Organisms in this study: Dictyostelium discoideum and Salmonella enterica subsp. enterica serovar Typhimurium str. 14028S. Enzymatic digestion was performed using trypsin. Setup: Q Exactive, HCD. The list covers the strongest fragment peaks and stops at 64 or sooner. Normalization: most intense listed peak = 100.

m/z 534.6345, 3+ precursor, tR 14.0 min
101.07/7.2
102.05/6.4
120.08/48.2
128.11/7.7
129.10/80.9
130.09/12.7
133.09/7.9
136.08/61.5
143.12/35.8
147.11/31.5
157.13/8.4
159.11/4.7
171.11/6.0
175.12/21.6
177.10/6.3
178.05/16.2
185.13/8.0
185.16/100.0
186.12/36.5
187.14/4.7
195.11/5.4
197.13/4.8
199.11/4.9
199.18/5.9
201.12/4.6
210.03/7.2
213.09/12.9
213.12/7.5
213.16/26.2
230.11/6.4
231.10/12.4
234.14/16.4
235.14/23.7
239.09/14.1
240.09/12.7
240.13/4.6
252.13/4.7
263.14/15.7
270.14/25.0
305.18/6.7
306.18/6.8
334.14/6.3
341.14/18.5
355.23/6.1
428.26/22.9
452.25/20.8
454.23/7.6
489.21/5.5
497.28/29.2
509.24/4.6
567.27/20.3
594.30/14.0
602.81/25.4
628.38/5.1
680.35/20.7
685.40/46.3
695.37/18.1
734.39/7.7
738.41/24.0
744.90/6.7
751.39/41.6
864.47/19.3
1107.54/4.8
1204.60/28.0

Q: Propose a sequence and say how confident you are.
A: LVGKPDQLAIDFASK
Reliability: near certain
Next best: nothing close

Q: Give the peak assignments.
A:
  101.07 imm(Q)
  120.08 imm(F)
  129.10 y1-H2O
  130.09 y1-NH3
  147.11 y1
  157.13 internal-LA-CO
  185.13 internal-LA
  185.16 a2
  186.12 internal-GK
  213.09 internal-PD
  213.16 b2
  234.14 y2
  305.18 y3
  334.14 internal-DFA
  341.14 internal-PDQ
  452.25 y4
  454.23 internal-PDQL
  567.27 y5
  594.30 y11-NH3²⁺
  602.81 y11²⁺
  680.35 y6
  695.37 y13²⁺
  738.41 b7
  744.90 y14²⁺
  751.39 y7
  864.47 y8
  1204.60 y11

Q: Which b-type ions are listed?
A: b2 and b7.

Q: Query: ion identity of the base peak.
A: That peak, m/z 185.16, is a2: the first 2 residues (LV), charge 1+, minus CO.

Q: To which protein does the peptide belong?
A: Probable arginine--tRNA ligase, cytoplasmic (argS1, Q558Z0, Dictyostelium discoideum), residues 49 to 63.

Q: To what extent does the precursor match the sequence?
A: Referenced to the computed m/z of 534.6348, the error is -0.5 ppm.